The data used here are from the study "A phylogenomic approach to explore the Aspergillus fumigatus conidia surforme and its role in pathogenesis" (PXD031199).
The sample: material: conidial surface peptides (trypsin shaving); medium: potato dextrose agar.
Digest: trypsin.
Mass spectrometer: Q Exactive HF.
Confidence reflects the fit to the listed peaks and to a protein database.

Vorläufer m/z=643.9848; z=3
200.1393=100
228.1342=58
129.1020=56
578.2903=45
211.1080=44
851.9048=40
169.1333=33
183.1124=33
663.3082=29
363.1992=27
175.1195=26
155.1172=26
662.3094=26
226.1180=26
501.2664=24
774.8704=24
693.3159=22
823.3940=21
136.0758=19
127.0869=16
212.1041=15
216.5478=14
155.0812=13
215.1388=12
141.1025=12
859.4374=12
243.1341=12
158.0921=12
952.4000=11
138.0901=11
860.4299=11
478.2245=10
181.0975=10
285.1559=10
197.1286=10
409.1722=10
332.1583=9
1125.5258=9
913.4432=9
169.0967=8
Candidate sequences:
1. NLGPGGNLVRGSDDSAASSR | 0.90
PTMs: none | Calculated mass: 1928.9300 Da | Error: +1.3 ppm | Backbone bonds with an ion: 7 of 19 | Measured neutral mass: 1928.933 Da
Annotation:
* 175.1195 = y1
* 578.2903 = y6
* 693.3159 = y7
* 952.4000 = y10
* 774.8704 = y16^2+
* 823.3940 = y17^2+
* 851.9048 = y18^2+
* 228.1342 = b2
* 285.1559 = b3
* 158.0921 = y1-NH3
* 332.1583 = y3-NH3
* 211.1080 = b2-NH3
* 200.1393 = a2
* 127.0869 = int. GP-CO
* 155.0812 = int. GP
* 212.1041 = int. GPG